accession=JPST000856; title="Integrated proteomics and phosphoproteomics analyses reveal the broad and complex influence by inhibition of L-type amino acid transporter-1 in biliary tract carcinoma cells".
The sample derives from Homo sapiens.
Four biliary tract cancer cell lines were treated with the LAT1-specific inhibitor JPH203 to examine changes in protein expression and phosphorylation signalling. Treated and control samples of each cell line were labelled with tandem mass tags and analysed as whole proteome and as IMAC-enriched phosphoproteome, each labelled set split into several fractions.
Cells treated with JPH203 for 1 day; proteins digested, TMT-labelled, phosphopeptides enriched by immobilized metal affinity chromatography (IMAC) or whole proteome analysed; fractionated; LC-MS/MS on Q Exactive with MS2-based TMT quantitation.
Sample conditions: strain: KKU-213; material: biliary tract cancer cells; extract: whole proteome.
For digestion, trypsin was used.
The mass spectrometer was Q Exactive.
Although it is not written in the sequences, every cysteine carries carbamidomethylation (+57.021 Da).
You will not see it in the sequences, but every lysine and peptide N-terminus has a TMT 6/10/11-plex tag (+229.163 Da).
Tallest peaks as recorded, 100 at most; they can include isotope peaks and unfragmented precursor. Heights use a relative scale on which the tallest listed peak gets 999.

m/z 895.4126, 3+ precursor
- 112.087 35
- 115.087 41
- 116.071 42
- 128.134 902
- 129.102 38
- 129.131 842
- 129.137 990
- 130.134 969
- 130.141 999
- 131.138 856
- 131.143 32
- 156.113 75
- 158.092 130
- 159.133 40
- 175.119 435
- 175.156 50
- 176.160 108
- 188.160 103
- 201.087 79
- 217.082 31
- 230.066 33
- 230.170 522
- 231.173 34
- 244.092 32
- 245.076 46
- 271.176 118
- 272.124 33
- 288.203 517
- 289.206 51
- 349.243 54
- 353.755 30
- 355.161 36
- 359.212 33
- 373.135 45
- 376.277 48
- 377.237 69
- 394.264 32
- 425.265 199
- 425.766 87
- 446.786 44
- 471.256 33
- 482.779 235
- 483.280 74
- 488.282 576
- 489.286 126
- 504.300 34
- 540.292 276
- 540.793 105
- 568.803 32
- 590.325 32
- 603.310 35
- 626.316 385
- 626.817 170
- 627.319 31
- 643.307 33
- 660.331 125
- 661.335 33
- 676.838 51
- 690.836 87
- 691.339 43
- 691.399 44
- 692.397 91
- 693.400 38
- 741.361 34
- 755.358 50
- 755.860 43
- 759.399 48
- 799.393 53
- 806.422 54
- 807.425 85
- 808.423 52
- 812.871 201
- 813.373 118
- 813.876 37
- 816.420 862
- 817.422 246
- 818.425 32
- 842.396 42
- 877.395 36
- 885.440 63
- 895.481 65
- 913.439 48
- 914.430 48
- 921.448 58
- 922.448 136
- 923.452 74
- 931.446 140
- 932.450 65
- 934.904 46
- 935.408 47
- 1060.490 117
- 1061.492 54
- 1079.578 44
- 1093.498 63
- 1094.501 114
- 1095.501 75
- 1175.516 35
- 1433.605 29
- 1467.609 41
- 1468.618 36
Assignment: FKDDDGDEEDEN[+0.9840]GVGDAELR
Estimated confidence: 99%
Also possible: none
Molecular formula: C105[13C]8H172N26[15N]2O47
Error: +0.8 ppm
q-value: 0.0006
Organism: Homo sapiens
Precursor neutral mass: 2683.216 Da
Order not shown by the fragments: K2-D3, A17-E18
Fragment ions: [(112.087, "imm R-NH3"), (128.134, "tag reporter"), (129.131, "tag reporter"), (129.137, "tag reporter"), (130.134, "tag reporter"), (130.141, "tag reporter"), (131.138, "tag reporter"), (131.143, "tag reporter"), (158.092, "y1-NH3"), (175.119, "y1"), (201.087, "internal AE"), (217.082, "internal DE-CO"), (230.170, "cleaved tag"), (231.173, "cleaved tag iso1"), (244.092, "internal GDA"), (245.076, "internal DE"), (271.176, "y2-NH3"), (272.124, "internal N[+0.9840]GV"), (288.203, "y2"), (289.206, "y2 iso1"), (349.243, "a1"), (373.135, "internal GDAE"), (377.237, "b1"), (425.265, "b3 2+"), (425.766, "b3 2+ iso1"), (471.256, "y4-NH3"), (482.779, "b4 2+"), (483.280, "b4 2+ iso1"), (488.282, "y4"), (489.286, "y4 iso1"), (540.292, "b5 2+"), (540.793, "b5 2+ iso1"), (568.803, "b6 2+"), (603.310, "y5"), (626.316, "b7 2+"), (626.817, "b7 2+ iso1"), (627.319, "b7 2+ iso2"), (643.307, "y6-NH3"), (660.331, "y6"), (661.335, "y6 iso1"), (690.836, "b8 2+"), (691.339, "b8 2+ iso1"), (755.358, "b9 2+"), (755.860, "b9 2+ iso1"), (759.399, "y7"), (799.393, "y8-NH3"), (812.871, "b10 2+"), (813.373, "b10 2+ iso1"), (813.876, "b10 2+ iso2"), (816.420, "y8"), (817.422, "y8 iso1"), (818.425, "y8 iso2"), (877.395, "b11 2+"), (913.439, "y9-H2O"), (931.446, "y9"), (932.450, "y9 iso1"), (934.904, "b12 2+"), (935.408, "b12 2+ iso1"), (1060.490, "y10"), (1061.492, "y10 iso1"), (1079.578, "b5"), (1175.516, "y11"), (1433.605, "y13")]